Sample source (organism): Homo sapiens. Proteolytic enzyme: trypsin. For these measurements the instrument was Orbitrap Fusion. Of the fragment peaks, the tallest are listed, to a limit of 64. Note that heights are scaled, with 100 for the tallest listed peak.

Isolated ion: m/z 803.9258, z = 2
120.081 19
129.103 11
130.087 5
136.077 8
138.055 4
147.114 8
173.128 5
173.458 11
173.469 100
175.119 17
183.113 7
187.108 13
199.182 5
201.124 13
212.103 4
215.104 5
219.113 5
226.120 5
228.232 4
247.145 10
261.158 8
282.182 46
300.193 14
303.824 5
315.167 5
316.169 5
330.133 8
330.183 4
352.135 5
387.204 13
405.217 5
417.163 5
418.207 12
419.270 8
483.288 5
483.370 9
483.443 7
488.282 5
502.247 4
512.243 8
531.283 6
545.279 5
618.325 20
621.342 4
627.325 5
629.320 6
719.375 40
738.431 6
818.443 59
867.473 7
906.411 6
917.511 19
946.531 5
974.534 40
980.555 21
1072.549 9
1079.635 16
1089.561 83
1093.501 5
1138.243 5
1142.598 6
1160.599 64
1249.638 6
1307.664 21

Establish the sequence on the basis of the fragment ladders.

Given a precursor m/z of 803.9258 and a charge of 2+, the neutral mass equals 1605.837 Da.

y-ion series, C-terminus onward, starting at 19.018 (water plus a proton):
y1 175.119: +156.101 = R
y3 418.207: +243.088 = possibly D + Q, or E + N, or G + W (order not shown)
y5 618.325: +200.118 = possibly L/I + S, or T + V (order not shown)
y6 719.375: +101.050 = T
y7 818.443: +99.068 = V
y8 917.511: +99.068 = V
y9 974.534: +57.023 = G
y10 1089.561: +115.027 = a gap consistent with D
y11 1160.599: +71.038 = A
y12 1307.664: +147.065 = F
MH+ exceeds the last y ion by 299.18, corresponding to possibly L/I + W (order not shown)

b series, read from the N-terminus, starting from a proton (1.007):
b2 201.124: +200.117 = possibly L/I + S, or T + V (order not shown)
b3 300.193: +99.069 = V

The steps fix <gap 200.117>VFA<gap 115.027>GVVT<gap 200.118><gap 243.088>R, where a mass stands for residues that they leave open.

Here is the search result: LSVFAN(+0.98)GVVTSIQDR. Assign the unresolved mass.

LS weighs 200.116, for the gap of 200.117.
N(+0.98) weighs 115.027, for the gap of 115.027.
SI weighs 200.116, for the gap of 200.118.
QD weighs 243.086, for the gap of 243.088.
Total: 1605.836 Da calculated, 1605.837 Da from the precursor.

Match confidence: very high
Peak identities: immonium F 120.081, a2 173.128, y1 175.119, b2-H2O 183.113, internal SV 187.108, b2 201.124, internal FA 219.113, internal VF 247.145, b3-H2O 282.182, b3 300.193, internal SVFA 405.217, y3 418.207, y10²⁺ 545.279, y5 618.325, y6 719.375, y7 818.443, y8 917.511, y9 974.534, y10-NH3 1072.549, y10 1089.561, y11-H2O 1142.598, y11 1160.599, y12 1307.664